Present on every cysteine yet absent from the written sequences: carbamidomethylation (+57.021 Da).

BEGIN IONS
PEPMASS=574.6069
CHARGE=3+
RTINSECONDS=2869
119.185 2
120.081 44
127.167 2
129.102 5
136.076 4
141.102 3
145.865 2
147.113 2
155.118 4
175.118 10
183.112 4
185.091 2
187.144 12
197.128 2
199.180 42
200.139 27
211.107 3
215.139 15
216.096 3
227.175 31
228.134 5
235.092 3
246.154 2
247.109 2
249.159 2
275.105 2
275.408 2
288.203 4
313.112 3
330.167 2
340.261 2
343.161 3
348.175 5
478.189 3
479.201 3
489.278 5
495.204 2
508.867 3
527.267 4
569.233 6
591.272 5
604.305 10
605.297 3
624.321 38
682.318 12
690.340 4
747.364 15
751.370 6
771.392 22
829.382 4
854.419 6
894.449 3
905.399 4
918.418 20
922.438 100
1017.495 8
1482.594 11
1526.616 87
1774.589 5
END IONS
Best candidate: NLDSQFVM[Oxidation]FPSGHAR, 0.99
PTMs: oxidation on M8 | Chemical formula: C75H112N22O23S | Calculated mass: 1720.7991 Da | Mass error: -0.2 ppm | Explained intensity: 31% | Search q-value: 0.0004 | Residues the ladder does not order: N1-L2, S4-F6, S11-H13
Ion assignments: imm(F) (120.081) | y_6 (624.321) | a_2 (200.139) | y_7 (771.392) | y_8 (918.418) | y_1 (175.118) | y_9 (1017.495) | y_8-CH4SO (854.419) | b_2 (228.134) | y_5 (527.267) | y_12++ (690.340) | int DSQF (478.189) | b_2-NH3 (211.107) | b_3 (343.161) | y_2 (246.154)
Further peaks fit a co-eluting peptide: LIGNFDSNLR/2 at m/z 574.81, with b_2 (227.175) | y_2 (288.203) | y_4 (489.278) | y_5 (604.305) | b_7 (747.364) | y_6 (751.370) | y_8 (922.438)

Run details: The biological material was derived from Paramecium tetraurelia. Protein digestion was performed with trypsin. Data were collected on timsTOF Pro 2.